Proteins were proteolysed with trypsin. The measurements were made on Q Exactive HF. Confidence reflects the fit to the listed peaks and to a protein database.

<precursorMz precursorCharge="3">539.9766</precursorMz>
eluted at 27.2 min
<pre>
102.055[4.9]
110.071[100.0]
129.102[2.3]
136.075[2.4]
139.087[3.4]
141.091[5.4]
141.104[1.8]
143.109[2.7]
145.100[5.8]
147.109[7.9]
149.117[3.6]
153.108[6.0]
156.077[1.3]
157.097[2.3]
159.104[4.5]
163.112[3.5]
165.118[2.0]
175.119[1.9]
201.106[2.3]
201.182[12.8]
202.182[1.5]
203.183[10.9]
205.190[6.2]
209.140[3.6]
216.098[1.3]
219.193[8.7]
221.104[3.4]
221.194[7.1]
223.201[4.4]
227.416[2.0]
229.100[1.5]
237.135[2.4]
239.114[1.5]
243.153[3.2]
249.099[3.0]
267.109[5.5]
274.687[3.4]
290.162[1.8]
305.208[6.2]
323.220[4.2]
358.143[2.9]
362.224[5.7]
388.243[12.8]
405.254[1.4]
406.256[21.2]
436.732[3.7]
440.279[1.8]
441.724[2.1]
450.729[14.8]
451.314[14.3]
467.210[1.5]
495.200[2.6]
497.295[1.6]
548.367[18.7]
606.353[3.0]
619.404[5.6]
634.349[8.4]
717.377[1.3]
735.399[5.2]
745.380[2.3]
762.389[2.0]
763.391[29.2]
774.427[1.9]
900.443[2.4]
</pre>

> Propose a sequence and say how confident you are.
#1 (+304.21)-TPMEHVAPK(+304.21) | near certain

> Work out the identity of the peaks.
451.314 y1; 548.367 y2; 274.687 y2²⁺; 619.404 y3; 406.256 b1; 634.349 b3; 763.391 b4; 900.443 b5; 450.729 b5²⁺; 745.380 b4-H2O; 441.724 b5-H2O²⁺; 606.353 a3; 735.399 a4; 201.106 int PM-CO; 209.140 int HV-CO; 229.100 int PM; 237.135 int HV; 239.114 int EH-CO; 267.109 int EH; 358.143 int PME; 495.200 int PMEH; 102.055 immonium E; 110.071 immonium H; 305.208 tag ion

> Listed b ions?
b1, b3, b4 and b5.

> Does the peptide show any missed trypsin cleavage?
No, none.

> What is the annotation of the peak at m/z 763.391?
The annotation at m/z 763.391 is b4, which stands for the first 4 residues (TPME), charge 1+.